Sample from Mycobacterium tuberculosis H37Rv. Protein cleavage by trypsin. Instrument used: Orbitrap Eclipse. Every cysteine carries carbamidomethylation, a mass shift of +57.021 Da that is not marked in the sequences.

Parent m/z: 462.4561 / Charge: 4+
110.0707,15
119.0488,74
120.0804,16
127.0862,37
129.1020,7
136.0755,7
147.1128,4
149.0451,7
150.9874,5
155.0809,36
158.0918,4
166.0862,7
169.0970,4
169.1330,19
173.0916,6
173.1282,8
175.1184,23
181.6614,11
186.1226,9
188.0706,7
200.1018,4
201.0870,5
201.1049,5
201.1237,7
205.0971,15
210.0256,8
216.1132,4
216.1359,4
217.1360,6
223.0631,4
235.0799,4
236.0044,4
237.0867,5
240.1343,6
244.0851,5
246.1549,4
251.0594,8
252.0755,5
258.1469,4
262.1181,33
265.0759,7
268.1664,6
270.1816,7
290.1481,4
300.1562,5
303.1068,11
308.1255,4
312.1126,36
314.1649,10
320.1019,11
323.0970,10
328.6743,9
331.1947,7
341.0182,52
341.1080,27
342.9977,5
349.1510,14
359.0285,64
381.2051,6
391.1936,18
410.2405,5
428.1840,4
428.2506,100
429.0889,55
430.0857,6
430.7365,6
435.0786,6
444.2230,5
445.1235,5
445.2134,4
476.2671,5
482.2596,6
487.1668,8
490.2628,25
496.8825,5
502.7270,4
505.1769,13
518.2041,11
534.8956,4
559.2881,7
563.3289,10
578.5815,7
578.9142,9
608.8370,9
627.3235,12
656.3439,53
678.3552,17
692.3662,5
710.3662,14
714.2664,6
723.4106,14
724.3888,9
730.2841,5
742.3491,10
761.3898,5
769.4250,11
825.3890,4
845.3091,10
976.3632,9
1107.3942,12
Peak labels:
  175.1184 y1 +R
  290.1481 y2 +D
  391.1936 y3 +T
  490.2628 y4 +V
  627.3235 y5 +H
  314.1649 y5++
  742.3491 y6 +D
  445.2134 y7++ +F
  502.7270 y8++ +D
  534.8956 y13+++
  578.5815 y14+++ +M
  158.0918 y1-NH3
  217.1360 a2
  110.0707 imm. H
  120.0804 imm. F
  578.9142 y14+++ 13C
First choice: LMDRDPDDFDHVTDR (90%)
Mods: none
Formula: C76H115N23O29S
Theoretical neutral mass: 1845.7952 Da
Backbone bonds with an ion: 10 of 14
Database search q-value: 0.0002
Protein: dTDP-glucose 4,6-dehydratase (rmlB, P9WN65)
Protein positions: 256-270
Neutral mass: 1845.795 Da
Residues the ladder does not order: D3-D7
Likely also present: GPLPMPPSK/2 at m/z 462.25, with y1 147.1128, b2 155.0809, b3 268.1664, y4 428.2506, y5 559.2881, y6 656.3439, y7 769.4250